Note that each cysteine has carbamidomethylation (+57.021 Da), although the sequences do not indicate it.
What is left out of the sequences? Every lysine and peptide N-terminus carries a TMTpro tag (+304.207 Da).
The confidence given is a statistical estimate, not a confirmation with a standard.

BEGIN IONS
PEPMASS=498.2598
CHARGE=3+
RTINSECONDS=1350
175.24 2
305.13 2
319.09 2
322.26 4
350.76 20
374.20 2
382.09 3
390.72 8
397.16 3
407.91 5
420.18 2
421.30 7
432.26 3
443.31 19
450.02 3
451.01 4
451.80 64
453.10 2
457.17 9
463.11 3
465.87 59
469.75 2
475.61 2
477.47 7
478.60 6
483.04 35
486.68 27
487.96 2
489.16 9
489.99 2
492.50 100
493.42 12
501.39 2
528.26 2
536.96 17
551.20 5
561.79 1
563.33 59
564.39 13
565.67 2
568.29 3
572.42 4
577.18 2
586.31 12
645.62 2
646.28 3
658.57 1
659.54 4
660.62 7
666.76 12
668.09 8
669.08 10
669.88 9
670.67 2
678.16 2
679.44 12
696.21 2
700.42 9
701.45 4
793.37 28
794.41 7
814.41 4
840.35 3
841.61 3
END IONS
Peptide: S(+27.99)MQNHAAVFR
Chance of being right: 85%
Other candidates: none close
Modified residues: formylation on S1; Chemical formula: C58[13C]7H102N18[15N]2O18S; Precursor mass error: -0.1 ppm; Protein match: Succinate dehydrogenase [ubiquinone] flavoprotein subunit, mitochondrial (Sdha, Q8K2B3); Residues whose order the peaks leave open: M2-Q3
Fragment annotation:
m/z 563.33: y5
m/z 465.87: b5^2
m/z 793.37: b4
m/z 350.76: y6^2
m/z 536.96: b7^2
m/z 564.39: y5 M+1
m/z 586.31: b8^2
m/z 679.44: b3
m/z 700.42: y6
m/z 421.30: y3
m/z 794.41: b4 M+1
m/z 407.91: y7^2
m/z 814.41: y7
m/z 322.26: y2
m/z 701.45: y6 M+1
m/z 420.18: b1
m/z 175.24: y1

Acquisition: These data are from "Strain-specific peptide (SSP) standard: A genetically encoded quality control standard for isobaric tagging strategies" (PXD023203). Biological source: Mus musculus. Sample details: material: liver; mixed channels: liver from 8 mouse strains (129S1/SvImJ, A/J, C57BL/6J, CAST/EiJ, NOD/ShiLtJ, NZO/HlLtJ, PWK/PhJ, WSB/EiJ). Protease for the digest: trypsin. Acquired on Orbitrap Eclipse with CID. Fragment tolerance: 0.5 m/z.